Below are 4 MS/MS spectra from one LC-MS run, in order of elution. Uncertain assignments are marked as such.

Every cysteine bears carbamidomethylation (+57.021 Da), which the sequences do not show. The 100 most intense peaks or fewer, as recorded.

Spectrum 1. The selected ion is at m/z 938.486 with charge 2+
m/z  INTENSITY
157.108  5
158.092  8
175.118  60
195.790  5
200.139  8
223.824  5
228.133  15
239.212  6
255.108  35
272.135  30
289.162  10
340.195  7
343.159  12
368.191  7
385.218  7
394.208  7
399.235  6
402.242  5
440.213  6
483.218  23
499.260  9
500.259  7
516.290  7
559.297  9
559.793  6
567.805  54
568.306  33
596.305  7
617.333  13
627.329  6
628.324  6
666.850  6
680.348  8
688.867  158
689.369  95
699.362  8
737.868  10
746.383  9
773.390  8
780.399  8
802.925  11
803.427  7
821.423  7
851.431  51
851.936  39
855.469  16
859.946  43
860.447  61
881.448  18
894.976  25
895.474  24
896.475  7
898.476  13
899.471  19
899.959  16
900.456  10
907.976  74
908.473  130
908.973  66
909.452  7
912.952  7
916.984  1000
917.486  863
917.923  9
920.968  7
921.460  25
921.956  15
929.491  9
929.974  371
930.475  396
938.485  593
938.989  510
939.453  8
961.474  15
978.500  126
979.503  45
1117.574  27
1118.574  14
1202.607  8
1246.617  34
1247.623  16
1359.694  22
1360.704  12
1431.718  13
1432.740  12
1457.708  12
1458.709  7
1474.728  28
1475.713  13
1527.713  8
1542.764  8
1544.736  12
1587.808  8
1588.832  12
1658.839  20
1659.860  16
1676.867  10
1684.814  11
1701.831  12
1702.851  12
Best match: RN[+0.9840]LDIERPTYTNLNR [medium]; or R[+0.9840]NLDIERPTYTNLNR [very low]
Same sequence; the site is what is uncertain.
Precursor neutral mass: 1874.957 Da
Fragment matches for the first candidate: 157.108 y1-H2O+, 158.092 y1-NH3+, 175.118 y1+, 200.139 internal NL-CO, 228.133 internal NL, 255.108 b2-NH3+, 272.135 b2+, 289.162 y2+, 368.191 b3-NH3+, 385.218 b3+, 399.235 internal IER, 402.242 y3+, 483.218 b4-NH3+, 499.260 y4-NH3+, 516.290 y4+, 567.805 y9++, 568.306 y9++ 13C, 596.305 b5-NH3+, 617.333 y5+, 680.348 y11-NH3++, 688.867 y11++, 689.369 y11++ 13C, 737.868 b12++, 746.383 y12++, 780.399 y6+, 802.925 y13++, 803.427 y13++ 13C, 851.431 b14++, 851.936 b14++ 13C, 881.448 y7+, 898.476 b7+, 929.491 p-H2O++, 929.974 p-NH3++, 930.475 p-NH3++ 13C, 938.485 p++, 938.989 p++ 13C, 961.474 y8-NH3+, 978.500 y8+, 979.503 y8+ 13C, 1117.574 y9-NH3+, 1118.574 y9-NH3+ 13C, 1246.617 y10-NH3+, 1247.623 y10-NH3+ 13C, 1359.694 y11-NH3+, 1360.704 y11-NH3+ 13C, 1457.708 b12-NH3+, 1458.709 b12-NH3+ 13C, 1474.728 b12+, 1587.808 b13+

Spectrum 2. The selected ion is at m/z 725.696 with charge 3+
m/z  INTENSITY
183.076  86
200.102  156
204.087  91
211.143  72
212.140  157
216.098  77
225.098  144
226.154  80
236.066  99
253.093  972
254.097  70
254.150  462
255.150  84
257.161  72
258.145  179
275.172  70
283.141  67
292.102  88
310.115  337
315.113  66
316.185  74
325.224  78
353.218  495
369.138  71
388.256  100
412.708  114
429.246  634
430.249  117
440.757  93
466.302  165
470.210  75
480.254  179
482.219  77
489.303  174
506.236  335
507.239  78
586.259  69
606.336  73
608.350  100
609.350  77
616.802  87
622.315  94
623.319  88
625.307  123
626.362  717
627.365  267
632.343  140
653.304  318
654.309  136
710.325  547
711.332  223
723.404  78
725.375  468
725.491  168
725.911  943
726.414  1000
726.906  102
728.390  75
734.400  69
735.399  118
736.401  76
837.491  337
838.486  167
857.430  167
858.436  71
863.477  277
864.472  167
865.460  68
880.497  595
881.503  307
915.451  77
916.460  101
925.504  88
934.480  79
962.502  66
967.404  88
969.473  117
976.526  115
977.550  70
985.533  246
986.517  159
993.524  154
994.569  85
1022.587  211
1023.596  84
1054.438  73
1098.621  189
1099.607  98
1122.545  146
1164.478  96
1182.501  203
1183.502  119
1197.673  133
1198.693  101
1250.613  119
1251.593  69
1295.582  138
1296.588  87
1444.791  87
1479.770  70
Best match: DHGPVFGPCSQLPRHTLQ[+0.9840]K [low]; or DHGPVFGPCSQ[+0.9840]LPRHTLQK [very low]; or DHGPVFGPCSQLPRHTLQK via the M+1 peak [very low]
The extra dalton could be deamidation or an isotope peak.
Protein: Retinaldehyde-binding protein 1 (RLBP1, P12271)
Protein positions: 29-47
Precursor neutral mass: 2174.066 Da
Fragment matches for the first candidate: 204.087 b4++, 225.098 a2+, 253.093 b2+, 254.097 b2+ 13C, 254.150 internal GPV, 255.150 internal GPV 13C, 258.145 y2-H2O+, 292.102 b3-H2O+, 310.115 b3+, 315.113 internal GPC, 440.757 y7++, 506.236 b5+, 507.239 b5+ 13C, 625.307 a6+, 653.304 b6+, 654.309 b6+ 13C, 710.325 b7+, 711.332 b7+ 13C, 863.477 y7-NH3+, 880.497 y7+, 881.503 y7+ 13C, 967.404 b9+, 1054.438 b10+, 1164.478 b11-H2O+, 1182.501 b11+, 1183.502 b11+ 13C, 1295.582 b12+, 1296.588 b12+ 13C

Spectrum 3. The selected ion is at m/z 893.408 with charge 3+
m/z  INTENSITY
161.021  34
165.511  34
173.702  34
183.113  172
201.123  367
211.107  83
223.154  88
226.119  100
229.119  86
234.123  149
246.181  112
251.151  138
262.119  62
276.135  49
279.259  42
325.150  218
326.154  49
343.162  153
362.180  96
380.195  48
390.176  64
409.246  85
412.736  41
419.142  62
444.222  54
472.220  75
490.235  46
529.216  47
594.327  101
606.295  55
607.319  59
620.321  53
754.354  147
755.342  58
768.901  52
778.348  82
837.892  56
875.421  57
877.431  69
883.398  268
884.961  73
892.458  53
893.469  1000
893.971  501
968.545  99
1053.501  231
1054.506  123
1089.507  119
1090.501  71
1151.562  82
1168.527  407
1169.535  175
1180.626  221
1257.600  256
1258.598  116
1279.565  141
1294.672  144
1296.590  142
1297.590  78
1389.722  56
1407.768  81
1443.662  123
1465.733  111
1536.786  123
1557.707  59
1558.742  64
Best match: FNIDYTIHFIEEMMPENFCVK via the M+1 peak [low]
Precursor neutral mass: 2677.202 Da (M+1 peak)
Fragment matches: 234.123 a2+, 246.181 y2+, 262.119 b2+, 390.176 y6-NH3++, 472.220 b4-H2O+, 490.235 b4+, 754.354 b6+, 755.342 y12-NH3++, 778.348 y6-H2O+, 875.421 y7-H2O+, 1151.562 b9+

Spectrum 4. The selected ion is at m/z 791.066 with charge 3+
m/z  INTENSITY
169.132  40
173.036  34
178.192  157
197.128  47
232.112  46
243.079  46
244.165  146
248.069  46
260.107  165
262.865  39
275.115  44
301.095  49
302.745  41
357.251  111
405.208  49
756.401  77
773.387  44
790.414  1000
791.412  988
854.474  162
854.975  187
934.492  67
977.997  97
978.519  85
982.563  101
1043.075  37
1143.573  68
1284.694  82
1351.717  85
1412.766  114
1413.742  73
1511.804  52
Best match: VCRSCPVVQ[+0.9840]SSQHLFLDLPK [medium]; or VCRSCPVVQSSQHLFLDLPK via the M+1 peak [very low]
The extra dalton could be deamidation or an isotope peak.
Protein: Methionine--tRNA ligase, cytoplasmic (MARS1, P56192)
Protein positions: 437-456
Precursor neutral mass: 2370.176 Da
Fragment matches for the first candidate: 232.112 a2+, 244.165 y2+, 260.107 b2+, 357.251 y3+, 854.975 y15++, 982.563 y8+, 1284.694 y11+, 1413.742 y12+

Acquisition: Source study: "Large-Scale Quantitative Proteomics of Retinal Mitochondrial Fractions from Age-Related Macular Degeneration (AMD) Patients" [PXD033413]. The sample was taken from Homo sapiens. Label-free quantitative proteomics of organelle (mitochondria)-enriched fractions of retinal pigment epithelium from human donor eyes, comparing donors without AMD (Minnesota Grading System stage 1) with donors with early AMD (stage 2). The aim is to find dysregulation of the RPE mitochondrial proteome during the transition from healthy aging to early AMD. RPE pellets freeze/thawed, differential centrifugation to organelle-enriched fraction; surfactant cocktail extraction, precipitation, on-pellet tryptic digestion; nano-LC (65 cm C18, 180 min) Orbitrap Fusion Lumos DDA, HCD, 240k MS1 (IonStar label-free). Conditions of this sample: material: retinal pigment epithelium, organelle-enriched fraction; clinical group: no AMD (Minnesota Grading System stage 1). Peptides were generated by digestion with trypsin. Note that the instrument was Orbitrap Fusion Lumos.